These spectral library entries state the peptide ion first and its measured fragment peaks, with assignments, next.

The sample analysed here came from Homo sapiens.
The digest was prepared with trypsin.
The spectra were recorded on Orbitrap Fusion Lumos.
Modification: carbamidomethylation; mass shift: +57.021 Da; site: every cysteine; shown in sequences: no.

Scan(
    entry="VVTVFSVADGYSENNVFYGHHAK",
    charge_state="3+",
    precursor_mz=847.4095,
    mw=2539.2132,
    mz_values=[159.091, 171.149, 173.128, 199.144, 201.123, 226.118, 226.155, 237.123, 248.160, 260.087, 265.119, 282.181, 300.192, 316.165, 341.182, 355.209, 359.155, 381.249, 383.265, 417.215, 488.266, 546.324, 549.289, 558.745, 601.289, 652.301, 690.380, 712.348, 729.362, 750.415, 811.866, 858.397, 859.415, 861.444, 878.475, 896.397, 904.904, 954.932, 958.493, 975.525, 983.410, 987.441, 998.467, 998.948, 1071.480, 1072.501, 1096.484, 1116.484, 1131.557, 1139.552, 1161.604, 1172.035, 1225.534, 1290.625, 1302.563, 1303.538, 1315.607, 1338.620, 1380.595, 1402.646, 1403.650, 1622.722, 1624.712, 1738.770],
    intensity_values=[43.1, 39.7, 17.1, 24.4, 16.9, 9.8, 8.2, 66.1, 7.9, 10.9, 11.1, 33.3, 18.0, 8.9, 9.6, 10.3, 9.9, 10.1, 6.3, 6.3, 24.4, 10.6, 13.0, 8.0, 9.3, 7.0, 7.6, 14.2, 8.9, 30.8, 9.3, 9.9, 26.8, 13.4, 9.6, 10.6, 12.0, 7.2, 11.9, 100.0, 13.0, 17.3, 8.7, 7.5, 10.7, 20.1, 18.8, 32.3, 6.0, 8.7, 16.1, 6.0, 12.2, 7.3, 14.7, 8.1, 6.3, 13.1, 15.7, 14.3, 16.3, 7.7, 6.4, 6.6],
    ion=["", "a2", "", "b2", "y2-NH3", "", "", "", "", "", "", "b3-H2O", "b3", "", "", "y3", "", "b4-H2O", "", "", "", "b5", "y5", "", "", "", "", "y6", "", "", "y14++", "", "y7", "", "", "y16-NH3++", "y16++", "", "y8", "b10", "", "", "", "", "y19++", "", "", "", "", "", "", "", "", "", "", "", "y11", "", "", "y12", "y12 isotope", "y14", "", ""]
)
Confidence: high

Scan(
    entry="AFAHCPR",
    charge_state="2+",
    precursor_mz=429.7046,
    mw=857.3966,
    mz_values=[98.984, 102.055, 105.382, 110.071, 120.080, 129.102, 149.044, 153.449, 167.055, 175.118, 178.217, 190.881, 191.117, 208.953, 209.103, 210.377, 219.112, 240.165, 268.095, 272.170, 285.134, 298.096, 302.134, 320.652, 341.018, 356.171, 359.028, 369.134, 386.204, 387.689, 412.221, 432.202, 481.318, 539.261, 569.262, 640.298, 868.794],
    intensity_values=[7.2, 4.6, 3.8, 25.4, 43.1, 22.1, 22.2, 5.0, 11.1, 10.0, 18.7, 5.6, 48.1, 7.3, 8.2, 4.8, 26.0, 4.9, 5.5, 12.5, 33.5, 6.1, 6.8, 15.2, 33.8, 6.6, 100.0, 7.7, 11.7, 5.1, 7.3, 30.7, 7.5, 9.3, 43.2, 72.5, 7.2],
    ion=["", "", "", "imm H", "imm F", "", "", "", "", "y1", "", "", "a2", "", "int(AH)", "", "b2", "", "", "y2", "y4++", "int(HC)", "", "y5++", "", "int(FAH)", "", "int(AHC)", "", "", "", "y3", "", "", "y4", "y5", ""]
)
Confidence: high

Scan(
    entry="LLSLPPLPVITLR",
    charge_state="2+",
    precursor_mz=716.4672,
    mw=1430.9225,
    mz_values=[129.102, 136.076, 147.112, 173.128, 178.192, 183.112, 183.149, 199.180, 201.123, 211.107, 211.143, 215.101, 227.175, 232.806, 258.109, 276.170, 284.197, 294.181, 296.196, 308.195, 314.207, 339.166, 348.141, 349.732, 355.107, 355.270, 375.207, 381.287, 383.266, 389.251, 393.250, 399.296, 409.279, 440.198, 450.271, 454.802, 468.204, 503.327, 531.208, 563.355, 611.081, 615.278, 630.277, 644.289, 651.896, 676.439, 698.456, 743.363, 744.346, 786.376, 789.522, 791.370, 797.468, 798.461, 908.590, 988.618, 989.588, 1005.645, 1040.769, 1118.714, 1134.617, 1205.756, 1258.559, 1357.649],
    intensity_values=[6.6, 2.2, 3.5, 3.4, 8.2, 4.3, 2.8, 18.4, 1.6, 2.5, 3.9, 1.7, 19.5, 1.7, 4.2, 2.1, 3.0, 11.2, 27.1, 3.0, 16.8, 10.4, 1.9, 3.6, 5.2, 2.6, 2.2, 4.1, 2.1, 2.7, 2.5, 3.6, 3.2, 3.6, 11.1, 2.3, 13.1, 48.3, 2.8, 12.4, 1.7, 5.0, 4.6, 3.1, 2.0, 16.9, 12.1, 3.8, 1.7, 2.1, 16.1, 1.8, 2.3, 2.1, 19.4, 3.6, 2.1, 100.0, 2.0, 2.5, 2.0, 13.0, 14.0, 2.2],
    ion=["", "", "", "int(LS-CO)", "", "int(LS-H2O)", "int(LP-CO)", "a2", "int(LS)", "", "int(LP)", "", "b2", "", "", "", "", "", "b3-H2O", "int(LPP)", "b3", "", "", "y6++", "", "", "", "", "", "y3", "", "", "b4-H2O", "", "", "y8++", "", "y9++", "", "", "", "", "", "", "", "", "y6", "", "", "", "", "", "", "", "y8", "y9-NH3", "", "y9", "", "", "", "y11", "", ""]
)
Confidence: high

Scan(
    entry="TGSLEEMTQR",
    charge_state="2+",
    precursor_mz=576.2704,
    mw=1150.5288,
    mz_values=[110.071, 120.081, 129.102, 131.081, 136.075, 141.762, 147.113, 149.094, 149.101, 149.125, 149.131, 149.163, 149.173, 149.522, 159.076, 171.149, 173.128, 175.118, 185.882, 189.930, 199.144, 201.124, 228.098, 246.108, 247.546, 279.042, 303.178, 332.675, 390.710, 404.223, 535.268, 558.311, 664.309, 695.408, 775.343, 793.351, 906.436, 954.401, 992.172, 993.470],
    intensity_values=[8.7, 7.2, 20.8, 9.9, 8.6, 7.1, 12.4, 5.7, 6.2, 34.3, 28.2, 13.4, 14.6, 7.2, 24.5, 23.4, 15.1, 16.3, 7.0, 6.9, 8.2, 11.3, 20.1, 25.3, 7.0, 8.2, 7.8, 7.2, 9.9, 16.8, 29.6, 10.6, 48.8, 12.9, 10.1, 100.0, 32.5, 22.4, 8.7, 25.1],
    ion=["", "", "", "a2", "", "", "", "", "", "", "", "", "", "", "b2", "", "int(SL-CO)", "y1", "", "", "", "int(SL)", "b3-H2O", "b3", "", "", "y2", "", "", "y3", "y4", "", "y5", "", "y6-H2O", "y6", "y7", "", "", "y8"]
)
Confidence: high

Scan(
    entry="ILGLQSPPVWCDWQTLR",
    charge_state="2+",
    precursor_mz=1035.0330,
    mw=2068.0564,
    mz_values=[171.113, 175.119, 199.180, 227.174, 229.117, 284.196, 299.172, 314.601, 362.101, 365.718, 375.205, 447.186, 458.433, 475.184, 523.263, 561.297, 596.286, 703.391, 729.352, 780.361, 893.444, 978.440, 1021.519, 1022.507, 1104.612, 1132.539, 1149.563, 1150.567, 1164.517, 1263.595, 1280.606, 1281.606, 1295.649, 1296.656, 1360.646, 1361.656, 1394.739, 1395.732, 1409.648, 1410.654, 1457.701, 1480.668, 1481.685, 1526.763, 1544.723, 1594.747, 1673.768],
    intensity_values=[10.2, 21.5, 18.4, 18.4, 11.9, 39.5, 19.2, 13.9, 71.4, 10.1, 13.8, 12.5, 11.5, 22.2, 15.8, 18.3, 13.6, 27.5, 51.3, 25.2, 16.6, 18.8, 24.9, 22.9, 20.7, 15.4, 24.3, 28.3, 27.0, 13.7, 23.7, 35.2, 15.8, 18.7, 33.4, 38.0, 14.8, 20.8, 33.3, 34.3, 100.0, 31.2, 76.2, 18.9, 41.6, 18.2, 15.7],
    ion=["", "y1", "a2", "b2", "", "b3", "int(GLQ)", "", "", "", "", "", "", "", "", "", "", "y5", "y11++", "", "y14++", "y7", "", "", "", "", "", "", "y8", "y9", "", "", "", "", "y10", "y10 isotope", "", "", "", "", "y11", "", "", "", "y12", "", ""]
)
Confidence: high